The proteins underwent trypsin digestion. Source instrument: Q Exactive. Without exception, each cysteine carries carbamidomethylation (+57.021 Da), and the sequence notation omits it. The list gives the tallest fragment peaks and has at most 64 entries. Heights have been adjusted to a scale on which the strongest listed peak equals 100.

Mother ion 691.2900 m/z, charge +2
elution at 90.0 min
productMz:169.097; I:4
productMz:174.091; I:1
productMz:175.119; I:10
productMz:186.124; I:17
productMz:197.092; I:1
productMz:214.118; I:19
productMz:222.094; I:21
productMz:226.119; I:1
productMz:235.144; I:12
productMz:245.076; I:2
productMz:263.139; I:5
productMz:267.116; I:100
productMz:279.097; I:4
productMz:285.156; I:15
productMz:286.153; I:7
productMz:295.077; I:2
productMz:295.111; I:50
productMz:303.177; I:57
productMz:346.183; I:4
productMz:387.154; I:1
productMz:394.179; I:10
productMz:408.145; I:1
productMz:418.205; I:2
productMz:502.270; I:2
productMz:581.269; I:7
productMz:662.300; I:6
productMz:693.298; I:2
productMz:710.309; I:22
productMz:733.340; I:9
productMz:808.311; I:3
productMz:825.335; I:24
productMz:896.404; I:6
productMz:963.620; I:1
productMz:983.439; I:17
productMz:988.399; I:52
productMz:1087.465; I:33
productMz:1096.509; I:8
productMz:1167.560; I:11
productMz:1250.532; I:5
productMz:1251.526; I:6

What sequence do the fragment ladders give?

Converting the precursor at m/z 691.2900 (2+) to neutral mass gives 1380.565 Da.

y series, C-terminal end first, starting from the mass of water plus a proton (19.018):
y1 175.119: +156.101 = R
y2 303.177: +128.058 = Q
y3 418.205: +115.028 = D
y4 581.269: +163.064 = Y
y5 710.309: +129.040 = E
y6 825.335: +115.026 = D
y7 988.399: +163.064 = Y
y8 1087.465: +99.066 = V
y9 1250.532: +163.067 = Y
Delta mass, final y ion to intact peptide (MH+): 131.04 = M

The b ions, taken from the N-terminus, build up from a proton (1.007):
b2 295.111: +294.104 = possibly F + M(+15.99), or M + Y
b3 394.179: +99.068 = V

Peptide matched to the spectrum: MYVYDEYDQR, computed mass 1380.566 Da.

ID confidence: 99%
Assignments:
- 267.12: a2
- 303.18: y2
- 988.40: y7
- 295.11: b2
- 1087.47: y8
- 825.34: y6
- 710.31: y5
- 235.14: int(YV-CO)
- 394.18: b3
- 175.12: y1
- 581.27: y4
- 286.15: y2-NH3
- 1251.53: y9 isotope
- 1250.53: y9
- 263.14: int(YV)
- 279.10: int(YD)
- 808.31: y6-NH3
- 418.21: y3
- 245.08: int(DE)
Probable second peptide in the scan: NVALSYACGVGGGR [z=2] - b2 214.12, b3 285.16, y4 346.18, y6 502.27, y7 662.30, y8 733.34, y9 896.40, y10 983.44, y12 1167.56